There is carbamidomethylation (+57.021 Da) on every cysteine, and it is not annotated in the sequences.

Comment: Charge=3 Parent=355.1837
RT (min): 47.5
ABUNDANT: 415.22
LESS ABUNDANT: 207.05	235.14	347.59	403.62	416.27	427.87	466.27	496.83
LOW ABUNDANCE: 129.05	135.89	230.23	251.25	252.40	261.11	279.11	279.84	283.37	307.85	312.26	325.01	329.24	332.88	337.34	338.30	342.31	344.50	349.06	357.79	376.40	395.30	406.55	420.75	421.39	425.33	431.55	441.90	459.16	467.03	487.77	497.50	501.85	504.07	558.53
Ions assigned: 312.26 y2+, 459.16 y3+, 558.53 y4+, 279.84 y4++, 357.79 y6++, 415.22 y7++, 496.83 y8++, 235.14 b2+, 207.05 a2+
First choice: AYDGVVFHR
How sure: firm
Other contenders: -
Molecular formula: C49H70N14O13
Intensity explained: 55%
Cleavages seen: 6 of 8
Order taken from the database: G4-V5, H8-R9

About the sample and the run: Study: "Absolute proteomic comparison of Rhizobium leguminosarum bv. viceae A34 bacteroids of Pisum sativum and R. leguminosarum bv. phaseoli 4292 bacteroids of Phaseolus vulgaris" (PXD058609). Sample conditions: material: root nodule bacteroids. Peptides were generated by digestion with trypsin. Instrument = LTQ Orbitrap; fragmentation = CID. Fragments were measured at unit resolution, so match them within 0.5 m/z.